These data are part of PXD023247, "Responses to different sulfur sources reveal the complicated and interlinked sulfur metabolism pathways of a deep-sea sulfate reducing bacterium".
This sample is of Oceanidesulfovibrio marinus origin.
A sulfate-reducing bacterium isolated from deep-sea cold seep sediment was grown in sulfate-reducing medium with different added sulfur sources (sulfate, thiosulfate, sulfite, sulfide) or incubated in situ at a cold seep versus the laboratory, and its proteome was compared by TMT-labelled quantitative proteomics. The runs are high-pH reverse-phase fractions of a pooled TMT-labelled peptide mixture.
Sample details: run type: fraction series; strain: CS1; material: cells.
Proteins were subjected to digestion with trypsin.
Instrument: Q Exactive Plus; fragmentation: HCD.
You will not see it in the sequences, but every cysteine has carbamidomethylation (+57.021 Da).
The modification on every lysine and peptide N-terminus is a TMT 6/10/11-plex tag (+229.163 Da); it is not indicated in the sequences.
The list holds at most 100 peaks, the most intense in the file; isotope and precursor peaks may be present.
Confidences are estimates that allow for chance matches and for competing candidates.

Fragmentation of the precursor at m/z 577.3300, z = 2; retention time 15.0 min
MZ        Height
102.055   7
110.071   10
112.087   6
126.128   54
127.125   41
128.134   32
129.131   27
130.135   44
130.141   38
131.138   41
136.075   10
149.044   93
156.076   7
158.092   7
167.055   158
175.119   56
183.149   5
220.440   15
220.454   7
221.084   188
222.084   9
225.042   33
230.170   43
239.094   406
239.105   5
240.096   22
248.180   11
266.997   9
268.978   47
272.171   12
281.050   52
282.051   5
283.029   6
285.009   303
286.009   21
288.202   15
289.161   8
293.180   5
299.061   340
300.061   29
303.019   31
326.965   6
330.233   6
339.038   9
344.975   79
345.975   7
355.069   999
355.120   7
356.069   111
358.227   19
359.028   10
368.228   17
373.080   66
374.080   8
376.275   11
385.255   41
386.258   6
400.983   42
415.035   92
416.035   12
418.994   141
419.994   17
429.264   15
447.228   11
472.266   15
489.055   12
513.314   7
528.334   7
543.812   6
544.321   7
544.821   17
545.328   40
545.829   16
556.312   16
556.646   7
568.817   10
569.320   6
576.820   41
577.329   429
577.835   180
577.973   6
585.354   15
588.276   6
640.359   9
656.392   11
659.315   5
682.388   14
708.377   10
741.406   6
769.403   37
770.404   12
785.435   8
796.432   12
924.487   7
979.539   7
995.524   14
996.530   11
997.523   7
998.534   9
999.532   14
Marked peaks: 175.119 y1, 288.202 y2, 385.255 y3, 682.388 y6, 796.432 y7, 358.227 b1, 472.266 b2, 640.359 b4, 769.403 b5, 979.539 b7, 158.092 y1-NH3, 368.228 y3-NH3, 330.233 a1, 741.406 a5, 568.817 p-NH3^2+, 577.329 p^2+, 102.055 E immonium, 112.087 R-NH3 immonium, 230.170 whole tag, 126.128 tag reporter, 127.125 tag reporter, 128.134 tag reporter, 129.131 tag reporter, 130.135 tag reporter, 130.141 tag reporter, 131.138 tag reporter, 386.258 y3 isotope, 569.320 p-NH3^2+ isotope, 577.835 p^2+ isotope, 770.404 b5 isotope
Peptide: QNPAEPLR [fairly confident, 90%]
Molecular formula: C47[13C]4H85N14[15N]O15; Precursor mass error: +0.0 ppm; Intensity explained: 25%; Bond coverage: 6 of 7; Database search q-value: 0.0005; Protein: DUF3987 domain-containing protein (E8L03_11420, A0ABX6NFW2); Protein positions: 168-175; Species: Oceanidesulfovibrio marinus; Neutral mass: 1152.645 Da; Residues the ladder does not order: P3-A4